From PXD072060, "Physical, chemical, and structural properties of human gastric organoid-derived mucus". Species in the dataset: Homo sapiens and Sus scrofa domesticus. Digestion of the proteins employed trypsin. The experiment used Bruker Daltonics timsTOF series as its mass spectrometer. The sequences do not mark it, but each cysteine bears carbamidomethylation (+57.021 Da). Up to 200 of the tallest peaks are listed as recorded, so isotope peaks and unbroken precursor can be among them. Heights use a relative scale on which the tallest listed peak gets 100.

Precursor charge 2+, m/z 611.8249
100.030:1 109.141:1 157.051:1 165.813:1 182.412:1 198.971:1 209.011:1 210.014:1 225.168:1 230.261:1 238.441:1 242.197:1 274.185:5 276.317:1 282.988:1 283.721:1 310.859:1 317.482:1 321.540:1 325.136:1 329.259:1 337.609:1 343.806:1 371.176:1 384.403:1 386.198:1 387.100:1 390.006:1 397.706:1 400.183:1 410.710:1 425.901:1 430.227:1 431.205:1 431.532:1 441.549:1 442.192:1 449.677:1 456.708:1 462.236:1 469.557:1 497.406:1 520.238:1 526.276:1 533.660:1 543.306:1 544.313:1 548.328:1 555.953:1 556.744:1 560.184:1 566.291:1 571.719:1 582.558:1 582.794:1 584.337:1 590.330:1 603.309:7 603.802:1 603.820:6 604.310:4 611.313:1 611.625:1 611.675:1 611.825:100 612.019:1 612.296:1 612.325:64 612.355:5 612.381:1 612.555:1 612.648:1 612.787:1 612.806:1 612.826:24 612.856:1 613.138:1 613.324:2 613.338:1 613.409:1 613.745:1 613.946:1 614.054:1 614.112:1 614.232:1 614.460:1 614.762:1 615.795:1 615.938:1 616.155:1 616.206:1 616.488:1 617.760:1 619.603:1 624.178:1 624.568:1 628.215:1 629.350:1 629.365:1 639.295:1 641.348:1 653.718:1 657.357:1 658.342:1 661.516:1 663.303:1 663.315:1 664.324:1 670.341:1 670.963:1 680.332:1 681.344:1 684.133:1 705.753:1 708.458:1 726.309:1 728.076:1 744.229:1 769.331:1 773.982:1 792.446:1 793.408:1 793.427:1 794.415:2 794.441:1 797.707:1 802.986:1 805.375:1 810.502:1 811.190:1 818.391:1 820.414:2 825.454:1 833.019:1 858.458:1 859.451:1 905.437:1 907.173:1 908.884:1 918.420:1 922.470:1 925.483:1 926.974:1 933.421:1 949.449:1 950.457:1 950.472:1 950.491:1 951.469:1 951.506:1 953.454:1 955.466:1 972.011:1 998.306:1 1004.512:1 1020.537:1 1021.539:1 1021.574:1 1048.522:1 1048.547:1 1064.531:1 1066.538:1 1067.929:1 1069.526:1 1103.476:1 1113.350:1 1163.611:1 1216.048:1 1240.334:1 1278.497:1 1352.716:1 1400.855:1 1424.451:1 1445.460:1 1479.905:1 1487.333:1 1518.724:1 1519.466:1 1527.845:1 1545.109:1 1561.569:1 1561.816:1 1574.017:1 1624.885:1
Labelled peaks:
274.19  y2
566.29  y4
680.33  y5
793.43  y6
953.45  y7
1066.54  y8
430.23  b3
543.31  b4
657.36  b5
820.41  b6
410.71  b6++
949.45  b7
1048.52  b8
386.20  y3-NH3
663.32  y5-NH3
526.28  b4-NH3
242.20  a2
603.31  precursor-NH3++
611.83  precursor++
520.24  internal-LNYE
544.31  b4 M+1
612.33  precursor++ M+1
664.32  y5-NH3 M+1
950.46  b7 M+1
Match: RICLNYEVR
Estimated confidence: secure
Theoretical neutral mass: 1221.6288 Da
Precursor error: +5.2 ppm
Peptide ends: one end was not made by the enzyme